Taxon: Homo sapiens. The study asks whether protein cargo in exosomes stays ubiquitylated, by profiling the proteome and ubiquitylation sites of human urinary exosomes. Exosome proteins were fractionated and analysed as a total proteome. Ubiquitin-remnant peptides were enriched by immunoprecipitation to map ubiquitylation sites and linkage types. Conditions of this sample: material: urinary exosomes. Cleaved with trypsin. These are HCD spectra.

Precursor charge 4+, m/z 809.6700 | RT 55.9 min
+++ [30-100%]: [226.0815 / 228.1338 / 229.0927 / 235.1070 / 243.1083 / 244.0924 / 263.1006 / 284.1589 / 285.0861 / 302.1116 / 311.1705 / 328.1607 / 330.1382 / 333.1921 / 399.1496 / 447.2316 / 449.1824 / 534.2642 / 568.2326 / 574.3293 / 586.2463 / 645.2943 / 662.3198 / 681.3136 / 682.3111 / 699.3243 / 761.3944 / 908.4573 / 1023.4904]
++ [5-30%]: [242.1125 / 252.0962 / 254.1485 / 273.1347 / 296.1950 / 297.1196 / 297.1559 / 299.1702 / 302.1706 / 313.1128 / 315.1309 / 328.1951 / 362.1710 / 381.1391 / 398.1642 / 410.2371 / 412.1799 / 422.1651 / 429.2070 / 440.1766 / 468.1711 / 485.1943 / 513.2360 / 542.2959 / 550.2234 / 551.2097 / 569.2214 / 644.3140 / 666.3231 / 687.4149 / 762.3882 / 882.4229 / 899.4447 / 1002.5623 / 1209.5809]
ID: QDATSTIISITNNVIGQGLVWDFVQSNWK via the M+1 peak
Estimated confidence: fairly high
Chemical formula: C145H224N38O46; Theoretical neutral mass: 3233.6357 Da; Cleavages seen: 10 of 28; Protein match: Aminopeptidase N (ANPEP, P15144); Protein positions: 857-885; Taxon: Homo sapiens; Precursor neutral mass: 3234.651 Da (M+1 peak); Order not shown by the fragments: Q1-D2, T4-V20, W28-K29
Peak annotations:
ion	m/z
b2-H2O	226.0815
internal VQ	228.1338
internal NN	229.0927
internal DF-CO	235.1070
internal GQG	243.1083
b2	244.0924
internal DF	263.1006
internal STI-H2O	284.1589
b3-H2O	297.1196
internal IGQ	299.1702
internal WD	302.1116
internal STI	302.1706
b3	315.1309
internal NNV	328.1607
internal TNN	330.1382
y2	333.1921
internal DFV	362.1710
b4-H2O	398.1642
b4-NH3	399.1496
internal TNNV	429.2070
y3	447.2316
internal WDF	449.1824
b5-H2O	485.1943
y4	534.2642
b6-H2O	586.2463
y5-H2O	644.3140
y5-NH3	645.2943
y5	662.3198
b7-H2O	699.3243
y6	761.3944
b9-H2O	899.4447
y7	908.4573
y8	1023.4904
y9	1209.5809